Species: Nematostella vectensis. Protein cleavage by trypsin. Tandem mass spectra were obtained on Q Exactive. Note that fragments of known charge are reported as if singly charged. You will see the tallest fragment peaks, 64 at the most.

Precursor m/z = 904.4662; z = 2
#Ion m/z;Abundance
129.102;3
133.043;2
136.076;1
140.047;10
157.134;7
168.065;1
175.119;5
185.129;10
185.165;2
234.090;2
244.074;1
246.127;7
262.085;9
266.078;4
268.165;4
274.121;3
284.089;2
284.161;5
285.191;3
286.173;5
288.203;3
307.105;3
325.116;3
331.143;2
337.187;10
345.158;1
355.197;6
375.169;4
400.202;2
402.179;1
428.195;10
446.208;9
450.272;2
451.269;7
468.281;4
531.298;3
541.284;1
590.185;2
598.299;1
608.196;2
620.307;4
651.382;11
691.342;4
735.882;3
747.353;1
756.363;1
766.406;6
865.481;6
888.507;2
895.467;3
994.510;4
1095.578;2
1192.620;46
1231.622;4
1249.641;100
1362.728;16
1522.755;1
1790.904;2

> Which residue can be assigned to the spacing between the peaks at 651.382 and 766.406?
The separation is 115.024, consistent with aspartate (D) at residue mass 115.027.

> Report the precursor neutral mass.
Take the m/z, subtract 1.00728, multiply what remains by 2, and you get 1806.918 Da.

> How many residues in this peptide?
Number of residues: 16.

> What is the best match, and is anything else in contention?
1. ALTC(cam)IGPTEVDTVYLR	99%

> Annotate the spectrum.
133.043 Imm-C(cam), 136.076 Imm-Y, 157.134 a2, 175.119 y1, 185.129 b2, 234.090 int(TC(cam)-CO), 244.074 int(TC(cam)-H2O), 246.127 int(C(cam)I-CO), 262.085 int(TC(cam)), 268.165 b3-H2O, 274.121 int(C(cam)I), 286.173 b3, 288.203 y2, 331.143 int(C(cam)IG), 375.169 int(LTC(cam)), 428.195 b4-H2O, 446.208 b4, 451.269 y3, 541.284 b5-H2O, 598.299 b6-H2O, 651.382 y5, 766.406 y6, 865.481 y7, 895.467 precursor-H2O²⁺, 994.510 y8, 1095.578 y9, 1192.620 y10, 1231.622 y11-H2O, 1249.641 y11, 1362.728 y12, 1522.755 y13

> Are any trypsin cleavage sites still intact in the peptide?
Zero.

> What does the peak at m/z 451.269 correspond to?
m/z 451.269 is identified as y3, representing the last 3 residues (YLR), charge 1+.

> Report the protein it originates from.
Synembryn-A (NEMVEDRAFT_v1g90876, A7RRI1), residues 25 to 40.

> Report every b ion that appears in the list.
b2, b3 and b4.